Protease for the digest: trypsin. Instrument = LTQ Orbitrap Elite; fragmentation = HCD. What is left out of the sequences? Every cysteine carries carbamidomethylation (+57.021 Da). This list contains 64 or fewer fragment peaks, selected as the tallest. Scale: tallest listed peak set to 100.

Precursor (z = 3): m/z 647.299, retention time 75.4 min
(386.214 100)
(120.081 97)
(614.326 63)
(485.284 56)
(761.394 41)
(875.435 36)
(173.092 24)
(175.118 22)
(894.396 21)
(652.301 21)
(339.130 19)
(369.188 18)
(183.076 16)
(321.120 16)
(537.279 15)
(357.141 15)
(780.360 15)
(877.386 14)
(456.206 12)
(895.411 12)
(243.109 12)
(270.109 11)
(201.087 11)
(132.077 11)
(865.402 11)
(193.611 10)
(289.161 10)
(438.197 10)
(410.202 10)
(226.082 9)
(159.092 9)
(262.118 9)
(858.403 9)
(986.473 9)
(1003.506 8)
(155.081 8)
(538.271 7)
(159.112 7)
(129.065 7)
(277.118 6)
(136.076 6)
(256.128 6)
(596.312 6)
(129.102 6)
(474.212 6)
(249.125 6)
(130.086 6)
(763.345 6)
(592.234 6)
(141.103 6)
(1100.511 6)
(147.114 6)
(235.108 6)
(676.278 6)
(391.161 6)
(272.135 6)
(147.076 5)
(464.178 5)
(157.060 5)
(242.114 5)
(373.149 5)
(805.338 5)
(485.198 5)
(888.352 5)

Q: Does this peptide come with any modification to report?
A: No reportable modification.

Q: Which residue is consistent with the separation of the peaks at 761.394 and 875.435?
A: A residue mass of 114.043, that of asparagine (N), matches the observed gap of 114.041.

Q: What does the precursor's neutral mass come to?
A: Computed: 1938.875 Da. Method: (m/z − 1.00728) × 3.

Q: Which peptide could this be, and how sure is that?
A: EASSVSDFNQNFEVPNR
P(correct): 99%

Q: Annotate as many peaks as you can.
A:
y1 175.118
y2 289.161
y3 386.214
y3²⁺ 193.611
y4 485.284
y5 614.326
y6 761.394
y7 875.435
b2 201.087
b7 676.278
y2-NH3 272.135
y3-NH3 369.188
y5-H2O 596.312
y7-NH3 858.403
y8-NH3 986.473
y9-NH3 1100.511
b2-H2O 183.076
b3-H2O 270.109
b4-H2O 357.141
b5-H2O 456.206
b8-H2O 805.338
a2 173.092
internal-NQ 243.109
internal-FE-CO 249.125
internal-FN 262.118
internal-FE 277.118
internal-NFE-H2O 373.149
internal-NFE 391.161
internal-SDFN 464.178
imm. F 120.081